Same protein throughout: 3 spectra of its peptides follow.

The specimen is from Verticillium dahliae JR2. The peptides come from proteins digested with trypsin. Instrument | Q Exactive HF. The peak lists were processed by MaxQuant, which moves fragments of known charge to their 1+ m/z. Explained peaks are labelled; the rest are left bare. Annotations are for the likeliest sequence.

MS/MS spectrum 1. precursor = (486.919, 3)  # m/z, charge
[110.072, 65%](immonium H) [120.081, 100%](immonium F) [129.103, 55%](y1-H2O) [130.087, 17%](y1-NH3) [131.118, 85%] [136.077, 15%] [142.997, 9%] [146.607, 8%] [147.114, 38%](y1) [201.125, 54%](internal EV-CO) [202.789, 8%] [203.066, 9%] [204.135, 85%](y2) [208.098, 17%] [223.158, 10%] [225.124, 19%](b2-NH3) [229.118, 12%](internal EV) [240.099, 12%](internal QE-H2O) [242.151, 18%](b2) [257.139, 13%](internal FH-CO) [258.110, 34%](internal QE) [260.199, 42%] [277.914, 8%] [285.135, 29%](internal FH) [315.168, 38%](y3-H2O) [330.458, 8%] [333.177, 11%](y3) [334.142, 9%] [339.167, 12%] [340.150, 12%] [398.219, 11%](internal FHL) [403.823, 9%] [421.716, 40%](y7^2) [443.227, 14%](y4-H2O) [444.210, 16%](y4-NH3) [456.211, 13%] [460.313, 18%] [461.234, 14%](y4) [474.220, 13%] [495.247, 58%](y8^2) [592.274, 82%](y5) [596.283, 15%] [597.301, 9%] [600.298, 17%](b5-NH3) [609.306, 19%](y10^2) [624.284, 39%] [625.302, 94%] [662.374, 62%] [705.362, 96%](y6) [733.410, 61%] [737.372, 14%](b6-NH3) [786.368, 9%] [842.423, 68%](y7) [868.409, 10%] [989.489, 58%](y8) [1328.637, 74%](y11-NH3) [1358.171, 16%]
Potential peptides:
* LQEVFHLMQEGK (prob. 0.99)

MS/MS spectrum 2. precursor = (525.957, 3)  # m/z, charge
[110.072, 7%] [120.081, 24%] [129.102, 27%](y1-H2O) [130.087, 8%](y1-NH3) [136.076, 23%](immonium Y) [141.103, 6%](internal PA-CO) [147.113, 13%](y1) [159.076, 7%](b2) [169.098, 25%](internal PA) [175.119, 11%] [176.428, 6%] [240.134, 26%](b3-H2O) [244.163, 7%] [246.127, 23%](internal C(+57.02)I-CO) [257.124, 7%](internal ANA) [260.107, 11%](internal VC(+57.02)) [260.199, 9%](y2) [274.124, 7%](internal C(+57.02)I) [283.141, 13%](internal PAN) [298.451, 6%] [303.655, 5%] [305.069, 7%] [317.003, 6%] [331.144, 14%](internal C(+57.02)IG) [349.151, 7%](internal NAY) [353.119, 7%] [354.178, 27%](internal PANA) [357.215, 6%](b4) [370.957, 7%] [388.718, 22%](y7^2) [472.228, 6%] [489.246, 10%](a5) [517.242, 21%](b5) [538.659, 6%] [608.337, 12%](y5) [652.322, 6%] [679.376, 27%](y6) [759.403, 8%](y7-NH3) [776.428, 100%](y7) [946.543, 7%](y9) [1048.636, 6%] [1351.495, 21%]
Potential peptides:
* GTVVC(+57.02)IGLPANAYLK (prob. 0.99)

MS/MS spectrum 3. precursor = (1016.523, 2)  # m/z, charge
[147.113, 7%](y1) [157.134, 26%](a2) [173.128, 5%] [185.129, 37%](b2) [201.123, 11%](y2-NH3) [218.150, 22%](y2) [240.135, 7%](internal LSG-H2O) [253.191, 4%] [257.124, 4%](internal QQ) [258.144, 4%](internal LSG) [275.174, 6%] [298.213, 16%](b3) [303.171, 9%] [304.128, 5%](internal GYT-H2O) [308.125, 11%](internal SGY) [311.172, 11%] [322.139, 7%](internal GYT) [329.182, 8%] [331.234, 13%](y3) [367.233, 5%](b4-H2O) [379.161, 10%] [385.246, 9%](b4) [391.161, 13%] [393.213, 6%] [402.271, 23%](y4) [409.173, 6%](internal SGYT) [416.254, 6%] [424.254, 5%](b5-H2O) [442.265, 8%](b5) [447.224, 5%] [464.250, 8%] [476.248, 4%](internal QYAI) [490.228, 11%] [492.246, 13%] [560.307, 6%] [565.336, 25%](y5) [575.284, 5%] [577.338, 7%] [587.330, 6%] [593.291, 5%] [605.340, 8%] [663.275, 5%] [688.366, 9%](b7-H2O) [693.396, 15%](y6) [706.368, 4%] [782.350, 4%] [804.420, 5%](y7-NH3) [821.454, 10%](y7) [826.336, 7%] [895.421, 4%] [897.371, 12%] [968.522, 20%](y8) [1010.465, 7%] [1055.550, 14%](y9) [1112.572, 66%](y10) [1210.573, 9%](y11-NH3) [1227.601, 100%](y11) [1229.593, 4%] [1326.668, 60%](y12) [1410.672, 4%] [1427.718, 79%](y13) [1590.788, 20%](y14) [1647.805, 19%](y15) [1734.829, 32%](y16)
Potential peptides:
* ALLSGYTVDGSFQQYAIAK (prob. 0.99)

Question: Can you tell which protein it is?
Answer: alcohol dehydrogenase (BJF96_g4110, A0A2J8CIU0).

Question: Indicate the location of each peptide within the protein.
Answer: ALLSGYTVDGSFQQYAIAK (117-135), GTVVCIGLPANAYLK (268-282), LQEVFHLMQEGK (330-341).

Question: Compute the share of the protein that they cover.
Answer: Of the 352 residues in the protein, the peptides cover 46, or 13%.